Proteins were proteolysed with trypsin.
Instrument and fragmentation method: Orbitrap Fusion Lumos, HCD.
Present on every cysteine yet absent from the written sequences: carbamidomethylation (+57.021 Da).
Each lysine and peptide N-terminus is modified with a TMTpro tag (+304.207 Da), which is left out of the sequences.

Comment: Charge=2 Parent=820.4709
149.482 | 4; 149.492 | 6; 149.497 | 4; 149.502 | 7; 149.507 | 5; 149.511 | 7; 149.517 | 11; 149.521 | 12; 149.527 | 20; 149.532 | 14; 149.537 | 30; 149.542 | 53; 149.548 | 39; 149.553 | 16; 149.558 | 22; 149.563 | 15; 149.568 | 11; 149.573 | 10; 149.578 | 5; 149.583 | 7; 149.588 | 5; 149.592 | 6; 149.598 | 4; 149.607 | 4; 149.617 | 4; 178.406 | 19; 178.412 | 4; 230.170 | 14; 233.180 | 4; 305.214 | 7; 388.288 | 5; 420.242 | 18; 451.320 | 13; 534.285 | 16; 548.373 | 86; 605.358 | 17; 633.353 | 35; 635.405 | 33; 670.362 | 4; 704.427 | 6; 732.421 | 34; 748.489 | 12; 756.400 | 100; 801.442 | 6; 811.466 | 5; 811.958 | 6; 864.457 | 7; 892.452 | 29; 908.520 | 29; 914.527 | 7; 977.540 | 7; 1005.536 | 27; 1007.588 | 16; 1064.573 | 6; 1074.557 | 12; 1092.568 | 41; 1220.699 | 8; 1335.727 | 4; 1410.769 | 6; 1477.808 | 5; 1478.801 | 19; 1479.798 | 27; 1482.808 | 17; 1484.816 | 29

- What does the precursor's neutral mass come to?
  The neutral mass is 1638.927 Da, from (m/z − 1.00728) × 2.

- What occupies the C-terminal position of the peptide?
  Lysine (K)

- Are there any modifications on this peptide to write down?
  No.

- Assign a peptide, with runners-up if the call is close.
  - DNVVCLSPK (prob. 0.99)

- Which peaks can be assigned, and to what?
  y2+ = 548.37, b7+ = 1092.57, b3+ = 633.35, b4+ = 732.42, y3+ = 635.41, b5+ = 892.45, y5+ = 908.52, b6+ = 1005.54, b1+ = 420.24, a3+ = 605.36, b2+ = 534.29, y6+ = 1007.59, y1+ = 451.32, b7-H2O+ = 1074.56, y4+ = 748.49, y8+ = 1220.70, cleaved tag = 305.21, a6+ = 977.54, a5+ = 864.46, precursor-NH3++ = 811.96, a4+ = 704.43, a7+ = 1064.57, precursor-H2O++ = 811.47

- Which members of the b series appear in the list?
  b1, b2, b3, b4, b5, b6 and b7.

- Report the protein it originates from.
  60S ribosomal export protein NMD3 (NMD3, Q96D46), residues 252 to 260.

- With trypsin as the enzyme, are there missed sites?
  There are none.

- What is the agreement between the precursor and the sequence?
  Expected m/z 820.4703; deviation +0.7 ppm.